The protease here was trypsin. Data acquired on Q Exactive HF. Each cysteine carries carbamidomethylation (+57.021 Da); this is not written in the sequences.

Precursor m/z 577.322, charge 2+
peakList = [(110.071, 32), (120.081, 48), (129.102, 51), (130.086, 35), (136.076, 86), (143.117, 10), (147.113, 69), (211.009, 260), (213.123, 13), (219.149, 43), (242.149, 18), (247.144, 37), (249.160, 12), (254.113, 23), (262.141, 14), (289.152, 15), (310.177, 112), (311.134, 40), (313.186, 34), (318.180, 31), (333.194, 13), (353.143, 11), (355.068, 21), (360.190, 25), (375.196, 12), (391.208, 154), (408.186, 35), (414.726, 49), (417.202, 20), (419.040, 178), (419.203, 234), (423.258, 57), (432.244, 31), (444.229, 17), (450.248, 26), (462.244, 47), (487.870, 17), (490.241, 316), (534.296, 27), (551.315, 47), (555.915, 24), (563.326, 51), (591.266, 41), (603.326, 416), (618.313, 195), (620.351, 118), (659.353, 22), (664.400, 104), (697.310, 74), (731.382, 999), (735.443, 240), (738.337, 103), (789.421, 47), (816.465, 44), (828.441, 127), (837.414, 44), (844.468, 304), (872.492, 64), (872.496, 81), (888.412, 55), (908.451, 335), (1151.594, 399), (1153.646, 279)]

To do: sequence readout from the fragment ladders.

The precursor is at m/z 577.322, its charge is 2+, and its neutral mass is 1152.629 Da.

y ions in order from the C-terminus, measured from water plus a proton (19.018):
y1 147.113: +128.095 = K
y2 310.177: +163.064 = Y
y3 423.258: +113.081 = L/I
y4 551.315: +128.057 = Q
y5 664.400: +113.085 = L/I
y6 735.443: +71.043 = A
y7 872.496: +137.053 = H
Subtracting the last y ion from MH+: 281.14 = a gap, not read here

b ions read from the N-terminal end; the starting point is a proton (1.007):
b 419.203: +418.196 = a gap, not read here
b 490.241: +71.038 = A
b 603.326: +113.085 = L/I
b 731.382: +128.056 = Q
b 844.468: +113.086 = L/I
Going from the last b ion to the whole peptide (MH+ minus water): 291.16 = a gap consistent with K + Y

Reading, N- to C-terminus: [281.14 Da]HALQLYK (unresolved stretches are given as masses). Read L as L or I.

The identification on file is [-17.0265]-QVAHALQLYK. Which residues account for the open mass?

The gap of 281.14 is [-17.0265]-QVA, calculated 281.138.
Total: 1152.629 Da calculated, 1152.629 Da from the precursor.

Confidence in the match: confident
What each peak is:
- imm H, 110.071
- y1-H2O+, 129.102
- y1-NH3+, 130.086
- imm Y, 136.076
- y1+, 147.113
- internal LQ, 242.149
- y2+, 310.177
- internal ALQ, 313.186
- a4+, 391.208
- b4+, 419.203
- y3+, 423.258
- internal HALQ, 450.248
- a5+, 462.244
- b5+, 490.241
- y4-NH3+, 534.296
- y4+, 551.315
- b6+, 603.326
- y5+, 664.400
- b7+, 731.382
- y6+, 735.443
- b8+, 844.468
- y7+, 872.496